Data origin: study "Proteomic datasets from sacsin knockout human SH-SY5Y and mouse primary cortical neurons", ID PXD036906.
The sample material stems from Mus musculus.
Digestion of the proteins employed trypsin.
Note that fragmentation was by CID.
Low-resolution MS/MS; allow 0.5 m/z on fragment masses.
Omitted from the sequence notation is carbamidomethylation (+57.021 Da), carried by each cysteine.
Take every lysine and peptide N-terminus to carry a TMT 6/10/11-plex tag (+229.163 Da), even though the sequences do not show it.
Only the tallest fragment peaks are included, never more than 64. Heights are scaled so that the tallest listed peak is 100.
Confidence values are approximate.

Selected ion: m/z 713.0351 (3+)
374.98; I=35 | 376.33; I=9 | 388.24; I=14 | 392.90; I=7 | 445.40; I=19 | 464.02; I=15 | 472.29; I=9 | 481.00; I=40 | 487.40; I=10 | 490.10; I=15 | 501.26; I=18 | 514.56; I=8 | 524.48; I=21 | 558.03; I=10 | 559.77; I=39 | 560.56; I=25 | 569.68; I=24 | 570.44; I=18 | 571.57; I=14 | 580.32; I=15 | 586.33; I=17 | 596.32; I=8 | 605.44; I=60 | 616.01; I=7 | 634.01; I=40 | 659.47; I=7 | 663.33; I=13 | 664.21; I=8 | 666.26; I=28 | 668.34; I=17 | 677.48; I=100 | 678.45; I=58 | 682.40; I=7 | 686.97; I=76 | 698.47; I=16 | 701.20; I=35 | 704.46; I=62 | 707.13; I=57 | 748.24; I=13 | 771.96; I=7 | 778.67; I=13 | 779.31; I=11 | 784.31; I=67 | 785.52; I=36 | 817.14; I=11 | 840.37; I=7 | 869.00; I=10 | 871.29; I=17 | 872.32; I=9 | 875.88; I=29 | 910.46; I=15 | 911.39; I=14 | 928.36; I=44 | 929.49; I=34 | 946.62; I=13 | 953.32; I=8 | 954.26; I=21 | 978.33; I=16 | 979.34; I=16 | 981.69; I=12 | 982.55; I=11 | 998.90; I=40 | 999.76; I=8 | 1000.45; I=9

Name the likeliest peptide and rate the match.
FVTDQSACAGSPSLVAAAR
Confidence: 0.99

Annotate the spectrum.
388.24 y4, 392.90 y8^2, 580.32 y12^2, 596.32 b9-H2O^2, 605.44 b9^2, 616.01 y13^2, 634.01 b10^2, 659.47 y14^2, 677.48 b11^2, 707.13 prec-H2O^3, 771.96 y16-H2O^2, 784.31 y8, 871.29 y9, 872.32 y9 iso1, 928.36 y10, 946.62 b17^2, 978.33 b7

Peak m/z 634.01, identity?
The peak at m/z 634.01 is assigned to b10^2, which represents the first 10 residues (FVTDQSACAG), charge 2+.

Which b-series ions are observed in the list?
b7, b9, b10, b11 and b17.

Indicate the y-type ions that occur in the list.
y4, y8, y9, y10, y12, y13 and y14.